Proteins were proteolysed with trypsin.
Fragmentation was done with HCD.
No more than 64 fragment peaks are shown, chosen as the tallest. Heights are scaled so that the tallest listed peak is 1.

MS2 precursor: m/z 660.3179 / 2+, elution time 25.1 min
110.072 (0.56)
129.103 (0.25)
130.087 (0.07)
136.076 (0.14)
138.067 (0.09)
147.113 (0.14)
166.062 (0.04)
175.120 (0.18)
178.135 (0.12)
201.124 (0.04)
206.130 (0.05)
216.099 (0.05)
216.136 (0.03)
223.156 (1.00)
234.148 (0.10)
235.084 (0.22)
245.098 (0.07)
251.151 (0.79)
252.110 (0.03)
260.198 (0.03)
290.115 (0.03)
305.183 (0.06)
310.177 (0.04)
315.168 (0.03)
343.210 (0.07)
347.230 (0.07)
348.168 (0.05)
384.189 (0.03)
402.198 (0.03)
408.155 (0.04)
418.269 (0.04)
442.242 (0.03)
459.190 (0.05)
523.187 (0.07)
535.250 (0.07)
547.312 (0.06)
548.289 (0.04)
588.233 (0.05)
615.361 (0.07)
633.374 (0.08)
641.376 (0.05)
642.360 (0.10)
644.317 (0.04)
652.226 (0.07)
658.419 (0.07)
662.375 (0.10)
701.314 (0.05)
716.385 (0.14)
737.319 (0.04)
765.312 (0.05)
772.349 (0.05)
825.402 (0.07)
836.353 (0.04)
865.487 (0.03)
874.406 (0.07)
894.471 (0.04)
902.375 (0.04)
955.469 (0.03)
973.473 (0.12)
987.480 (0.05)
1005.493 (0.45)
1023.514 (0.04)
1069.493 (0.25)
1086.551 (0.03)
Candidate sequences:
1. HLPM(ox)YDELASK, probability 99%
Precursor mass error: -1.1 ppm; Share of listed intensity explained: 62%; Measured neutral mass: 1318.621 Da; Order taken from the database: H1-L2, P3-M4, Y5-D6
Matched peaks:
ion	m/z
immonium H	110.072
y1-H2O	129.103
y1-NH3	130.087
immonium Y	136.076
y1	147.113
y2-H2O	216.136
a2	223.156
y2	234.148
int PM(ox)	245.098
b2	251.151
y3	305.183
y4	418.269
int PM(ox)YD	523.187
y9++	535.250
y5	547.312
int PM(ox)YDEL	765.312
y7	825.402
b7	902.375
y9-CH4SO	1005.493
y9	1069.493